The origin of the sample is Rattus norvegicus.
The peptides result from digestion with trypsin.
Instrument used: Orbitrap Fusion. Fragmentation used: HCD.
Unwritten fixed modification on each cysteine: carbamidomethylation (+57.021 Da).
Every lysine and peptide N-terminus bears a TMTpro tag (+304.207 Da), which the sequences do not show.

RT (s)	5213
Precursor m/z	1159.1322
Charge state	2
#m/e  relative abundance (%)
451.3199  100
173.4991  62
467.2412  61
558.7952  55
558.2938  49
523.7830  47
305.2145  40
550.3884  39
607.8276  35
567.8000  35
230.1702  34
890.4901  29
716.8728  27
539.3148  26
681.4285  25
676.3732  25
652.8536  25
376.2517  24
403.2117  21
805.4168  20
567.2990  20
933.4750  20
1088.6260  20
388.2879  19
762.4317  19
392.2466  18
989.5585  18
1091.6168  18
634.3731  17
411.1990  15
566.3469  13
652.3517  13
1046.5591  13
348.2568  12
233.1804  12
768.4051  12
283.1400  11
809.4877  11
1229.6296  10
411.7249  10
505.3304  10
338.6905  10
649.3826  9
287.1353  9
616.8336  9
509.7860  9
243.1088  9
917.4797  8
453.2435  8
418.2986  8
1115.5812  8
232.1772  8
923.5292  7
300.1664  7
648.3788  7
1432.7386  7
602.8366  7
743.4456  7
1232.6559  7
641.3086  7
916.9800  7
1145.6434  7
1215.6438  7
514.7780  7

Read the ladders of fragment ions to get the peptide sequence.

Neutral precursor mass: 2316.250 Da, from m/z 1159.1322 at charge 2+.

Series: y; read from: C-terminus; start: water plus a proton (19.018):
y1 451.3199: +432.3021 = K(+304.21)
y2 566.3469: +115.0270 = D
y4 768.4051: +202.0582 = tentatively A + M, or D + S, order unknown
y? 1229.6296: +461.2245 = unidentified residues
Last y -> MH+ (whole peptide): 1087.63 = unidentified residues

Here is the b series, read from the N-terminus and starting from a proton (1.007):
b1 392.2466: +391.2393 = S with the terminal +304.21
b2 505.3304: +113.0838 = L/I
b3 634.3731: +129.0427 = E
b4 762.4317: +128.0586 = Q
b5 890.4901: +128.0584 = Q
b6 989.5585: +99.0684 = V
b7 1088.6260: +99.0675 = V
b8 1145.6434: +57.0174 = G

Joining the ladders at b 1145.6434 and y 768.4051: 404.22 = unidentified residues

From these steps alone: SLEQQVVG[404.22 Da][202.0582 Da]DK. I and L are not distinguished.

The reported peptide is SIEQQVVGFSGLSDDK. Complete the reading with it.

- FSGL: calculated 404.206, observed 404.22
- SD: calculated 202.059, observed 202.0582
Its calculated mass is 2316.246 Da, and the precursor gives 2316.250.

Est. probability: 99%
Annotation:
whole tag	305.2145
b1	392.2466
y1	451.3199
b2	505.3304
y2	566.3469
b3	634.3731
b4	762.4317
y4	768.4051
b5	890.4901
b6	989.5585
b7	1088.6260
b8	1145.6434
y9	1229.6296